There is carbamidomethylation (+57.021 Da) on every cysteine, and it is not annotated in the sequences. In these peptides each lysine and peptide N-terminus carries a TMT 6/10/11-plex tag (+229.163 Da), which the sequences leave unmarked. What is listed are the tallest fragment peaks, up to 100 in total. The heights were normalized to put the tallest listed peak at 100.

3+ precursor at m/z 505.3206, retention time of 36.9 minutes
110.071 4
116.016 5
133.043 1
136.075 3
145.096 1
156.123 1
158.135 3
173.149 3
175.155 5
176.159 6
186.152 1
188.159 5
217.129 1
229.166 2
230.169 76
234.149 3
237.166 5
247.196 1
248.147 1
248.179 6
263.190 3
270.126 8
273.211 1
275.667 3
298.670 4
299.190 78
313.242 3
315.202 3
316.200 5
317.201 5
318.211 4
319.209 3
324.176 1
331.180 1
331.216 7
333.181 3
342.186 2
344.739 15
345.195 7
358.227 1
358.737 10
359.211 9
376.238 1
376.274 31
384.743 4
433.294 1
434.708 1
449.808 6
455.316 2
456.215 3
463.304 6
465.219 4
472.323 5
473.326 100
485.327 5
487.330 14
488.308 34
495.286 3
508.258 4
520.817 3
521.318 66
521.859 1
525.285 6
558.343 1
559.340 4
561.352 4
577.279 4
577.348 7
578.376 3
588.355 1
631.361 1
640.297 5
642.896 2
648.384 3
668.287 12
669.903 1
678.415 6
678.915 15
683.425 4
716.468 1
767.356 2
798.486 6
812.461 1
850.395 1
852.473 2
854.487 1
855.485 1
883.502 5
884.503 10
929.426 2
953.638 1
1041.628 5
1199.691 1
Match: EKPLDPK, 0.95
Calculated monoisotopic mass: 1512.9484 Da
Precursor mass error: -5.6 ppm
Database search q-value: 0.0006
Source protein: Peptidyl-prolyl cis-trans isomerase G (Ppig, A2AR02)
Location: 500-506
Neutral mass: 1512.940 Da
Residues whose order the peaks leave open: P3-L4
Assigned peaks: whole tag = 230.169, y2++ = 237.166, a1+ = 331.216, b2++ = 358.737, b1+ = 359.211, y1+ = 376.274, y2-H2O+ = 455.316, y2+ = 473.326, b5++ = 521.318, y6++ = 578.376, y3+ = 588.355, y4-H2O+ = 683.425, b2+ = 716.468, y5+ = 798.486, b5+ = 1041.628

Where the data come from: Sampled organism(s): Mus musculus. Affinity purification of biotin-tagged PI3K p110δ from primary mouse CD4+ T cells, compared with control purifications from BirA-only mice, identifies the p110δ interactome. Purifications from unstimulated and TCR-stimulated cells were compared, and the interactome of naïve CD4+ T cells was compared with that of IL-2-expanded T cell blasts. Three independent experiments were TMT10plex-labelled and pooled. The sample: material: CD4+ T cell blasts; extract: streptavidin affinity purification; mixed: p110δ-AviTag vs control pull-down, unstimulated vs TCR-stimulated. The proteins underwent trypsin digestion. Note that the data were acquired on Q Exactive Plus with HCD fragmentation.